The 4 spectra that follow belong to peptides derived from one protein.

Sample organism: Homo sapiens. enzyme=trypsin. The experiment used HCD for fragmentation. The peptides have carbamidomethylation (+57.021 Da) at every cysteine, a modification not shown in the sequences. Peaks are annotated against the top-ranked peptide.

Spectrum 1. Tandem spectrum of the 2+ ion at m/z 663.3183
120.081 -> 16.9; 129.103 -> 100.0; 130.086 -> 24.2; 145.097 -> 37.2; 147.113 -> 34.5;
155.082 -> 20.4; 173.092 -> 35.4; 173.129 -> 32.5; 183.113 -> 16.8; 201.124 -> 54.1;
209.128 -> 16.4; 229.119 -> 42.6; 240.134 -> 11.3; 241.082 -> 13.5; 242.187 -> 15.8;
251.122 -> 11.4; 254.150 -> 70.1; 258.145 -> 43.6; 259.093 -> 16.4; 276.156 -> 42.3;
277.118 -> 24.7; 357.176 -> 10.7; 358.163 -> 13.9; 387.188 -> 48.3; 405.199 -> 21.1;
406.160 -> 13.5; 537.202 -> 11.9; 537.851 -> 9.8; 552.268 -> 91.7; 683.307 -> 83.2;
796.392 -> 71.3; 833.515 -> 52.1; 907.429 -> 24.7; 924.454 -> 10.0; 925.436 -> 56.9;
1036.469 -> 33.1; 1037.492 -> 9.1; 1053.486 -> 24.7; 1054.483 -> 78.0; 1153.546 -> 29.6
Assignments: 147.11 [y1 +K]; 276.16 [y2 +E]; 405.20 [y3 +E]; 552.27 [y4 +F]; 683.31 [y5 +M]; 796.39 [y6 +L]; 925.44 [y7 +Q[+0.9840]]; 1054.48 [y8 +E]; 1153.55 [y9 +V]; 173.09 [b2 +AT]; 129.10 [y1-H2O]; 130.09 [y1-NH3]; 258.15 [y2-H2O]; 387.19 [y3-H2O]; 907.43 [y7-H2O]; 1036.47 [y8-H2O]; 155.08 [b2-H2O]; 254.15 [b3-H2O]; 145.10 [a2]; 173.13 [internal TV-CO]; 183.11 [internal TV-H2O]; 201.12 [internal TV]; 229.12 [internal VE]; 241.08 [internal EQ[+0.9840]-H2O]; 259.09 [internal EQ[+0.9840]]; 277.12 [internal FE]; 358.16 [internal VEQ[+0.9840]]; 406.16 [internal FEE]; 537.20 [internal MFEE]; 120.08 [immonium F]
Best candidate: ATVEQ[+0.9840]LMFEEK - 0.99

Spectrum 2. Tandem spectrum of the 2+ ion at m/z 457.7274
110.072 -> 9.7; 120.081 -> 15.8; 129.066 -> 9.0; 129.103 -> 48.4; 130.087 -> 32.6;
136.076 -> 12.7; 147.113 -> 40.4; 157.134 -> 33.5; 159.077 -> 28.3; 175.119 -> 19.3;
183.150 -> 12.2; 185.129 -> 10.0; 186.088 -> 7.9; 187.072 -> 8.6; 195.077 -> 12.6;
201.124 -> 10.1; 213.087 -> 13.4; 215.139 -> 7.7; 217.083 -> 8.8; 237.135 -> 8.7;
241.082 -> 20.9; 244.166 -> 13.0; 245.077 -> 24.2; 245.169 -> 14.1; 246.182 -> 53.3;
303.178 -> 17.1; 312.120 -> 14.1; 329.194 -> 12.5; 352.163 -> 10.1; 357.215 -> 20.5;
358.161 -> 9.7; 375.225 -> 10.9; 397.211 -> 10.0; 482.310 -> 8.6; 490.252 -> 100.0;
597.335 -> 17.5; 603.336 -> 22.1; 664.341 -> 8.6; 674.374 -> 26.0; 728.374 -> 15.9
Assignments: 147.11 [y1 +K]; 246.18 [y2 +V]; 375.23 [y3 +E]; 490.25 [y4 +D]; 603.34 [y5 +I]; 674.37 [y6 +A]; 241.08 [b2 +[-17.0265]-QE]; 312.12 [b3 +A]; 129.10 [y1-H2O]; 130.09 [y1-NH3]; 357.22 [y3-H2O]; 213.09 [a2]; 157.13 [internal AI-CO]; 185.13 [internal AI]; 217.08 [internal DE-CO]; 245.08 [internal DE]; 358.16 [internal IDE]
Best candidate: [-17.0265]-QEAIDEVK - 0.99

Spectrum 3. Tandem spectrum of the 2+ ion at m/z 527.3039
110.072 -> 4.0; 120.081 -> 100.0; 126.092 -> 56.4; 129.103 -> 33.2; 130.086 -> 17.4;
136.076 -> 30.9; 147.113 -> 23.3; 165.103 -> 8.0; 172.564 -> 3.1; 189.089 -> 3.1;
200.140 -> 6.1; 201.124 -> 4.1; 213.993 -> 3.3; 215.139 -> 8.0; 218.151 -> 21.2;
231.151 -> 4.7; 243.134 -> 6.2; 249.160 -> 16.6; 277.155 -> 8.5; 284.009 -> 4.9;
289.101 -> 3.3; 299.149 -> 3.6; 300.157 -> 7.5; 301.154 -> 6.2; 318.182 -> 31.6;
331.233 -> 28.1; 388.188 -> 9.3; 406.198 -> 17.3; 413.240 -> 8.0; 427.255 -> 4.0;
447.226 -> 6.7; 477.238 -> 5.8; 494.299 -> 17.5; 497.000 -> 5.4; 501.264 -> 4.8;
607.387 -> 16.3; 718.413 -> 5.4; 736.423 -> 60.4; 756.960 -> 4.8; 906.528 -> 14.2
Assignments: 147.11 [y1 +K]; 218.15 [y2 +A]; 331.23 [y3 +L]; 494.30 [y4 +Y]; 607.39 [y5 +L]; 736.42 [y6 +E]; 318.18 [b2 +[+42.0106]-FK]; 447.23 [b3 +E]; 129.10 [y1-H2O]; 130.09 [y1-NH3]; 200.14 [y2-H2O]; 201.12 [y2-NH3]; 718.41 [y6-H2O]; 301.15 [b2-NH3]; 215.14 [internal EL-CO]; 243.13 [internal EL]; 249.16 [internal LY-CO]; 277.16 [internal LY]; 388.19 [internal ELY-H2O]; 406.20 [internal ELY]; 120.08 [immonium F]; 136.08 [immonium Y]
Best candidate: [+42.0106]-FKELYLAK - 0.85 / FK[+42.0106]ELYLAK - 0.15
Positional isomers that this scan does not fully resolve.

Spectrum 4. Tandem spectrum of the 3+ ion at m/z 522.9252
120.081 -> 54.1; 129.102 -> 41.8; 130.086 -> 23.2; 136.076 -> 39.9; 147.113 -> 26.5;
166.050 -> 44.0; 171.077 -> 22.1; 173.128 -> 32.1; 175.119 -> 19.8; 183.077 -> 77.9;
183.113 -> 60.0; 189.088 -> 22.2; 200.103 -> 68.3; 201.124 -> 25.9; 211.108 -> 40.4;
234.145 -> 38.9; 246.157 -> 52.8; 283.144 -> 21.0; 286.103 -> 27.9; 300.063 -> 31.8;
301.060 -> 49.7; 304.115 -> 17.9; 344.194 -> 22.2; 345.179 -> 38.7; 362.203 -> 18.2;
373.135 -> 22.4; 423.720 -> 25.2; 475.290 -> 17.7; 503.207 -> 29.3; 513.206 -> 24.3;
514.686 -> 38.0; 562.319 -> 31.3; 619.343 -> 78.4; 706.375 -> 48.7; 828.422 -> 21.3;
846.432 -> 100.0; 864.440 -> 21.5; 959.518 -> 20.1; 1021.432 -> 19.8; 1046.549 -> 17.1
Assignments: 147.11 [y1 +K]; 234.15 [y2 +S]; 362.20 [y3 +Q]; 475.29 [y4 +L]; 562.32 [y5 +S]; 619.34 [y6 +G]; 706.38 [y7 +S]; 864.44 [y9 +GT]; 200.10 [b2 +AQ]; 503.21 [b5 +STD]; 129.10 [y1-H2O]; 130.09 [y1-NH3]; 344.19 [y3-H2O]; 345.18 [y3-NH3]; 846.43 [y9-H2O]; 423.72 [y9-H2O(2+)]; 959.52 [y10-H2O]; 1046.55 [y11-H2O]; 183.08 [b2-NH3]; 171.08 [internal ST-H2O]; 173.13 [internal SL-CO]; 183.11 [internal SL-H2O]; 189.09 [internal ST]; 201.12 [internal SL]; 286.10 [internal STD-H2O]; 304.12 [internal STD]
Best candidate: AQSTDSLGTSGSLQSK - 0.99

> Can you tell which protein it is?
Rab GTPase-binding effector protein 1 (RABEP1, Q15276).

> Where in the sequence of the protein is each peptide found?
FKELYLAK (46-53), QEAIDEVK (100-107), AQSTDSLGTSGSLQSK (405-420), ATVEQLMFEEK (791-801).

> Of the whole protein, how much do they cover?
5%, that is 43 of 862 residues.